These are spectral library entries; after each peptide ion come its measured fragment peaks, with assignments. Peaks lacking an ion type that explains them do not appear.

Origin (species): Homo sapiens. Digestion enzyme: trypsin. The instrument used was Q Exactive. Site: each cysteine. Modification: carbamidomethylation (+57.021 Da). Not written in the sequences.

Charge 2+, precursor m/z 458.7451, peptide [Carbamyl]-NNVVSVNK
129.101 ... 43 = y1-H2O
147.112 ... 21 = y1
158.056 ... 37 = b1
159.112 ... 12 = VS-CO internal
169.097 ... 6 = VS-H2O internal
187.108 ... 19 = VS internal
214.118 ... 21 = NV internal
244.129 ... 27 = y2-NH3
255.072 ... 66 = b2-NH3
261.155 ... 86 = y2
272.097 ... 83 = b2
283.141 ... 10 = SVN-H2O internal
301.150 ... 6 = SVN internal
313.186 ... 6 = NVV internal
343.171 ... 9 = a3
354.143 ... 5 = b3-NH3
360.222 ... 20 = y3
371.166 ... 11 = b3
400.218 ... 3 = NVVS internal
447.255 ... 77 = y4
546.324 ... 100 = y5
645.396 ... 18 = y6
759.428 ... 9 = y7
Est. probability: 85%